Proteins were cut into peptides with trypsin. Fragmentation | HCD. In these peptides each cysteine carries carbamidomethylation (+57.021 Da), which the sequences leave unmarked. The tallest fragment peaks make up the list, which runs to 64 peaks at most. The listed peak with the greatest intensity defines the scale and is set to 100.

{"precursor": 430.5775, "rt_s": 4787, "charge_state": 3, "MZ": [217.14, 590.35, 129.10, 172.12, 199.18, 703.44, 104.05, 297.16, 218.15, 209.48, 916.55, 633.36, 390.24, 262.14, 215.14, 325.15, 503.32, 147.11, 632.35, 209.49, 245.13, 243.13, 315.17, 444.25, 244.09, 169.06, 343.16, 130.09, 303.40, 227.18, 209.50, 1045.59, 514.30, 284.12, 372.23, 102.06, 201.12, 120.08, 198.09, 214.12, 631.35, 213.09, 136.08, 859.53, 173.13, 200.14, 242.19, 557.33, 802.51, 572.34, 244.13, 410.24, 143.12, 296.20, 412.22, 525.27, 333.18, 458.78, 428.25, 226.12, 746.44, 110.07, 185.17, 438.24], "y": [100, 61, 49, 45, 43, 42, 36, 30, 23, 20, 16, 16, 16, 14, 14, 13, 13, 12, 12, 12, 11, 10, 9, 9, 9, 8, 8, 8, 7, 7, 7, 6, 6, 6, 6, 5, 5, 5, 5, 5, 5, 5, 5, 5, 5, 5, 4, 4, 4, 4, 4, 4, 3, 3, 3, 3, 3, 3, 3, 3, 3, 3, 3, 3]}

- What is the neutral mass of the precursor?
  That works out to 1288.711 Da: (m/z − 1.00728) × 3.

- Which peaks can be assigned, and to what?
  y1 +K at 147.11; y2 +D at 262.14; y3 +K at 390.24; y4 +L at 503.32; y5 +S at 590.35; y6 +I at 703.44; y7 +V at 802.51; y8 +G at 859.53; y9 +G at 916.55; y9 2+ at 458.78; y10 +E at 1045.59; b2 +MI at 245.13; y1-H2O at 129.10; y1-NH3 at 130.09; y2-H2O at 244.13; y3-H2O at 372.23; y5-H2O at 572.34; y10-H2O 2+ at 514.30; a2 at 217.14; int. IS-CO at 173.13; int. IS at 201.12; int. GGV at 214.12; int. IE-CO at 215.14; int. LK at 242.19; int. IE at 243.13; int. EGG at 244.09; int. EGGV at 343.16; int. SLKD at 444.25; E immonium at 102.06; M immonium at 104.05

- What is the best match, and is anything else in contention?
  MIEGGVISLKDK - confident

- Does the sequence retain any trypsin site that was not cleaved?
  1, namely after K10.

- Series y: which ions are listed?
  y1, y2, y3, y4, y5, y6, y7, y8, y9 and y10.

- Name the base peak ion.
  Peak at m/z 217.14, assigned a2: the first 2 residues (MI), charge 1+, minus CO.